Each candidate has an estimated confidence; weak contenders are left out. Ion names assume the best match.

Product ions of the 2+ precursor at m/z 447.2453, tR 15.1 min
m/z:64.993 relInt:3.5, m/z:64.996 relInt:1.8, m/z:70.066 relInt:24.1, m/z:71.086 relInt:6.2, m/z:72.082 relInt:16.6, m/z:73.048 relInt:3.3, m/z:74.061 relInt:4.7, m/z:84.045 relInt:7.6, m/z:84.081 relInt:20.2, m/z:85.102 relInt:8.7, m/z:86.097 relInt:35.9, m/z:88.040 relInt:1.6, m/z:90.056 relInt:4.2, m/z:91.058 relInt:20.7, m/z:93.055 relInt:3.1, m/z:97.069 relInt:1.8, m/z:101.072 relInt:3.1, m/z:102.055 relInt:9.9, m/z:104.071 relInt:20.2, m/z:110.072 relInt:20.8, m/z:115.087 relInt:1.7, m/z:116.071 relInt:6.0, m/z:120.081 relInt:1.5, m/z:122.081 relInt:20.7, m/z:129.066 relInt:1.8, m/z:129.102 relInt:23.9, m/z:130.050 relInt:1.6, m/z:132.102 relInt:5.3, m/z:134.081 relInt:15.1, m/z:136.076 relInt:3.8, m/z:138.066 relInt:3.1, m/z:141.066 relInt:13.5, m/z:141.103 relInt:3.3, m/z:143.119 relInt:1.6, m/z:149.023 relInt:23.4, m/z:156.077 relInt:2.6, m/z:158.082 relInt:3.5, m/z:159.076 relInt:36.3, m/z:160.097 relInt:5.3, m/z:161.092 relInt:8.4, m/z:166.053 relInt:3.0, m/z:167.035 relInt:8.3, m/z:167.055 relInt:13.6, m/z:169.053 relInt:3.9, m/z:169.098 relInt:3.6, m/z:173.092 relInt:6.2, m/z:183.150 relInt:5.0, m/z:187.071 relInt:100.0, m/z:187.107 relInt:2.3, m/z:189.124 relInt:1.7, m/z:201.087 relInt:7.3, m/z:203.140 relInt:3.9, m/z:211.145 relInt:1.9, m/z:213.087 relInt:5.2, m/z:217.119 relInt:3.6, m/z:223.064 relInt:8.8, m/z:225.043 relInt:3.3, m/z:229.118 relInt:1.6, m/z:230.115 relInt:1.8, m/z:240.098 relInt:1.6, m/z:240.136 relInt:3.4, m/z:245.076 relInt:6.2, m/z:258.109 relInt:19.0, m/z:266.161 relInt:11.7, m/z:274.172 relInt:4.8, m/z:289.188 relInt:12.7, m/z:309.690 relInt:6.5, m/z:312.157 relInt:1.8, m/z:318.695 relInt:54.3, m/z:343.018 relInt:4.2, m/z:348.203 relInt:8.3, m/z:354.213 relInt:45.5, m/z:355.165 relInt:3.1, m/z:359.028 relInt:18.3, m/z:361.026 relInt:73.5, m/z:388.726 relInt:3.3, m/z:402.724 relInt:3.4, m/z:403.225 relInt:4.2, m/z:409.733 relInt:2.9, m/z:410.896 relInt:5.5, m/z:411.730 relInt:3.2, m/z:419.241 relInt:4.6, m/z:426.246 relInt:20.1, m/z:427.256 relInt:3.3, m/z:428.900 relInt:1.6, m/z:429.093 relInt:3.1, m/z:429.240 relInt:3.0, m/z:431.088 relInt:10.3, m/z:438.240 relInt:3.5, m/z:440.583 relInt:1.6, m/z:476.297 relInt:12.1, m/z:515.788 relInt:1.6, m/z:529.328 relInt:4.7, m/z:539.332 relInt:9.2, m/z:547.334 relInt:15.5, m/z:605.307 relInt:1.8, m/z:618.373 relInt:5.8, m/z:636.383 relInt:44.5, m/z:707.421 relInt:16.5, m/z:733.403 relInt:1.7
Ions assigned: 90.06 -> y1; 161.09 -> y2; 289.19 -> y3; 426.25 -> y4; 539.33 -> y5; 636.38 -> y6; 318.70 -> y6^2+; 707.42 -> y7; 354.21 -> y7^2+; 187.07 -> b2; 258.11 -> b3; 355.17 -> b4; 605.31 -> b6; 733.40 -> b7; 402.72 -> b8^2+; 409.73 -> y8-H2O^2+; 240.10 -> b3-H2O; 159.08 -> a2; 230.12 -> a3; 438.24 -> precursor-H2O^2+; 141.10 -> int. AP-CO; 169.10 -> int. AP; 173.09 -> int. EA-CO; 183.15 -> int. PL-CO; 201.09 -> int. EA; 211.15 -> int. PL; 266.16 -> int. HK; 348.20 -> int. PLH; 419.24 -> int. APLH; 476.30 -> int. PLHK; 547.33 -> int. PLHKA; 70.07 -> immonium P; 84.05 -> immonium E-H2O; 84.08 -> immonium K-NH3; 86.10 -> immonium L/I; 102.06 -> immonium E; 110.07 -> immonium H
Possible peptides:
#1 GEAPLHKAA [firm]
Mods: none; Chemical formula: C39H64N12O12; Calculated monoisotopic mass: 892.4767 Da; Error: -0.7 ppm; Share of listed intensity explained: 56%; Bond coverage: 7 of 8; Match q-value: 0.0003; From protein: Ankyrin repeat domain-containing protein 37 (ANKRD37, Q7Z713); Taxon: Homo sapiens; Order taken from the database: G1-E2

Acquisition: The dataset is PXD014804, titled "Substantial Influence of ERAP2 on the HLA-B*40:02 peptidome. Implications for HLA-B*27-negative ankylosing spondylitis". Source species: Homo sapiens. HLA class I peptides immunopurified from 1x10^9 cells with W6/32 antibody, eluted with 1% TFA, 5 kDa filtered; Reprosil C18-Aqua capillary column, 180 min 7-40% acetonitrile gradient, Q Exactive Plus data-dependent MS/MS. Experimental condition: strain: HMy2.C1R transfected with HLA-B*40:02; material: B lymphoblastoid cells; extract: HLA class I-bound peptides (W6/32 immunoaffinity, acid elution). The samples were not digested with a protease. Fragmentation | HCD.